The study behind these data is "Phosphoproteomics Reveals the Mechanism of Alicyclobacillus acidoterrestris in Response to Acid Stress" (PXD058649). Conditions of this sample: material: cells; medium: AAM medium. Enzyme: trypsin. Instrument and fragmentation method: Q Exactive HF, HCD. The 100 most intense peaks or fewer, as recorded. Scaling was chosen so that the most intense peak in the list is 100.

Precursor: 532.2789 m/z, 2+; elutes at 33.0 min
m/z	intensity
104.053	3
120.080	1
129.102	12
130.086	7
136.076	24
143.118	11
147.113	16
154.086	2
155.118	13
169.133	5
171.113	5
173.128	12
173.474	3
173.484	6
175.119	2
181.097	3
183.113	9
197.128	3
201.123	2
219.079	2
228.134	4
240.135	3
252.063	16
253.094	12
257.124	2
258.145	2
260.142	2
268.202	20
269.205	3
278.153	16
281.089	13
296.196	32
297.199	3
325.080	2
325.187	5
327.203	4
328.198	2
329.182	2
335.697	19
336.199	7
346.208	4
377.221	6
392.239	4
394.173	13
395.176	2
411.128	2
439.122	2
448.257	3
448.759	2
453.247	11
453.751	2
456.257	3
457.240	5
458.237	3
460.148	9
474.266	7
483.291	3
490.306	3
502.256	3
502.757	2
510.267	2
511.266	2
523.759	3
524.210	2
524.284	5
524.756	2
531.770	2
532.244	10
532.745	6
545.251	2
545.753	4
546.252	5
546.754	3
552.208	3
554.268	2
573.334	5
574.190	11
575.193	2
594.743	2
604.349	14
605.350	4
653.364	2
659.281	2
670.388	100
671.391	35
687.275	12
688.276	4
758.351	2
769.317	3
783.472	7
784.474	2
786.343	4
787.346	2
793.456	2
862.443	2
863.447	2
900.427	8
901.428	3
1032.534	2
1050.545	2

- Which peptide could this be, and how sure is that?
  S[Phospho]LLPVQQAK
Confidence: 0.99
Other possibilities: n/a

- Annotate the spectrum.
  147.113 [y1], 346.208 [y3], 474.266 [y4], 573.334 [y5], 670.388 [y6], 335.697 [y6^2], 783.472 [y7], 392.239 [y7^2], 281.089 [b2], 394.173 [b3], 129.102 [y1-18], 130.086 [y1-17], 201.123 [y2-17], 328.198 [y3-18], 329.182 [y3-17], 456.257 [y4-18], 457.240 [y4-17], 653.364 [y6-17], 183.113 [b2-98], 296.196 [b3-98], 900.427 [b8-17], 253.094 [a2], 483.291 [precursor-98^2], 169.133 [int. PV-28], 197.128 [int. PV], 228.134 [int. VQ], 257.124 [int. QQ], 325.187 [int. PVQ], 453.247 [int. PVQQ], 524.284 [int. PVQQA], 297.199 [b3-98 13C], 336.199 [y6^2 13C], 395.176 [b3 13C], 671.391 [y6 13C], 784.474 [y7 13C], 901.428 [b8-17 13C]

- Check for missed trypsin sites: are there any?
  Missed cleavages: none.

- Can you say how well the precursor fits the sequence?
  The computed m/z is 532.2810; the error is therefore -4.0 ppm.

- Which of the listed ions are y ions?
  y1, y3, y4, y5, y6 and y7.

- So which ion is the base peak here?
  What appears at m/z 670.388 is y6, namely the last 6 residues (PVQQAK), charge 1+.